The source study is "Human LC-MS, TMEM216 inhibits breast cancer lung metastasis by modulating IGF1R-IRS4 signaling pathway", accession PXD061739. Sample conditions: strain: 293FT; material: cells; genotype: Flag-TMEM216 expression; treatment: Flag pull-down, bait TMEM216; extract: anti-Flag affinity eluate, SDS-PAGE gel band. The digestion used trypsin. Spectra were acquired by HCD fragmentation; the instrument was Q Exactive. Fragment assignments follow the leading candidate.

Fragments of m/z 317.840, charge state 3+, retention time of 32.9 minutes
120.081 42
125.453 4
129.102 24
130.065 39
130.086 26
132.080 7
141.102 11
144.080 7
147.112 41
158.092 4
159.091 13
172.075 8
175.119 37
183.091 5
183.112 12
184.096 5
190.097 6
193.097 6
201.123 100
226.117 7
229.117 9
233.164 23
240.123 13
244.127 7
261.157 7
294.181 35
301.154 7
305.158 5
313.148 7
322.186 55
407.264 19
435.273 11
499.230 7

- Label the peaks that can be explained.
  175.119 -> y1 +R, 322.186 -> y2 +F, 435.273 -> y3 +L, 244.127 -> b2 +KD, 158.092 -> y1-NH3, 305.158 -> y2-NH3, 226.117 -> b2-H2O, 499.230 -> b4-H2O, 120.081 -> immonium F, 159.091 -> immonium W

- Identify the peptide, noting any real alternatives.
    KDWSLFR (fairly high)

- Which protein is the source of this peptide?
  GPI-anchor transamidase component PIGT (PIGT, Q969N2), residues 256 to 262.

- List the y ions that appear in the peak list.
  y1, y2 and y3.